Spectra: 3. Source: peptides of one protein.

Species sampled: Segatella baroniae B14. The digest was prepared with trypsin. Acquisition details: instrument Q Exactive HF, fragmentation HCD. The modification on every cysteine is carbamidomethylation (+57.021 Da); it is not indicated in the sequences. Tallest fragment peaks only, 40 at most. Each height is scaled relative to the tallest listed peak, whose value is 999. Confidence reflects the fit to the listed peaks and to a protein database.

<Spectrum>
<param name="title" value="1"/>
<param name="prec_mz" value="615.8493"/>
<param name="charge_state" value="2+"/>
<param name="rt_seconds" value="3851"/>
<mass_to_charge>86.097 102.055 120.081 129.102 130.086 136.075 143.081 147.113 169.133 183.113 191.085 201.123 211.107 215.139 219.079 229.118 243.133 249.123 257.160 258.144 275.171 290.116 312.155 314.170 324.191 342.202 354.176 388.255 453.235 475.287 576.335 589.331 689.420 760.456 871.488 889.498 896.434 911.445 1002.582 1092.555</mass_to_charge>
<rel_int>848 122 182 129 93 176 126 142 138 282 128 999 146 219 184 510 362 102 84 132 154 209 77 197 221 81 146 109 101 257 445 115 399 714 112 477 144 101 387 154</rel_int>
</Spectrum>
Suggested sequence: EVLEALTSLQK [high]
Ions assigned: y1 = 147.113; y2 = 275.171; y3 = 388.255; y4 = 475.287; y5 = 576.335; y6 = 689.420; y7 = 760.456; y8 = 889.498; y9 = 1002.582; b2 = 229.118; b3 = 342.202; y1-H2O = 129.102; y1-NH3 = 130.086; y2-H2O = 257.160; y2-NH3 = 258.144; y8-H2O = 871.488; b2-H2O = 211.107; b3-H2O = 324.191; b4-H2O = 453.235; a1 = 102.055; a2 = 201.123; internal LT = 215.139; internal LE = 243.133; internal LEA = 314.170; imm L/I = 86.097

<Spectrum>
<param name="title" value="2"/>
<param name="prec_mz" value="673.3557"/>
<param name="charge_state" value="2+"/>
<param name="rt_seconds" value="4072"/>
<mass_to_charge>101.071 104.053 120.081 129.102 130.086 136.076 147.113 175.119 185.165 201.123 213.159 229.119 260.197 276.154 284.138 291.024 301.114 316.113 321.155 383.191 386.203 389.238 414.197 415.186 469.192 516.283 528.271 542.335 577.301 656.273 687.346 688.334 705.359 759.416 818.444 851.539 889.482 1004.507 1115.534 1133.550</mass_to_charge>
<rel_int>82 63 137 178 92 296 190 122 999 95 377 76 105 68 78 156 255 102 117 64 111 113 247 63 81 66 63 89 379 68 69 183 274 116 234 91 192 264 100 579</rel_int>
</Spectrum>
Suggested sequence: LVEDAIQGMLEK [high]
Ions assigned: y1 = 147.113; y2 = 276.154; y3 = 389.238; y5 = 577.301; y6 = 705.359; y7 = 818.444; y8 = 889.482; y9 = 1004.507; y10 = 1133.550; b2 = 213.159; b5 = 528.271; y1-H2O = 129.102; y1-NH3 = 130.086; y6-H2O = 687.346; y6-NH3 = 688.334; y10-H2O = 1115.534; a2 = 185.165; internal VE-CO = 201.123; internal VE = 229.119; internal EDA = 316.113; imm Q = 101.071; imm M = 104.053

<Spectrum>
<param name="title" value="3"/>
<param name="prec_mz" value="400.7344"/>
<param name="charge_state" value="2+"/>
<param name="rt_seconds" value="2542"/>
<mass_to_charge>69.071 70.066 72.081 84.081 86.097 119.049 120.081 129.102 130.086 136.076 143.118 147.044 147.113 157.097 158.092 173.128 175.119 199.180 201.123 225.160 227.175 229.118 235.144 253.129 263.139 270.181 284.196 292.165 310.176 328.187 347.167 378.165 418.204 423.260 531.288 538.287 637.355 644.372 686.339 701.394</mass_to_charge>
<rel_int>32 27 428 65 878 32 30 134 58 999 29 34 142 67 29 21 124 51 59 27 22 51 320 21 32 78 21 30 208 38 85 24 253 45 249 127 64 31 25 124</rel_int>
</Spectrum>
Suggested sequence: VGILAGDR [high]
Ions assigned: y1 = 175.119; y3 = 347.167; y4 = 418.204; y5 = 531.288; y6 = 644.372; y7 = 701.394; b2 = 157.097; b3 = 270.181; y1-NH3 = 158.092; a2 = 129.102; internal IL-CO = 199.180; internal IL = 227.175; internal GIL = 284.196; imm V = 72.081; imm L/I = 86.097

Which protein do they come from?
Carboxyl-protease (ctp, D8DXM1).

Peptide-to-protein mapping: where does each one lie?
LVEDAIQGMLEK (54-65), VGILAGDR (117-124), EVLEALTSLQK (207-217).

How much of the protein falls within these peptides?
Sequence coverage is 6% (31 of 524 residues).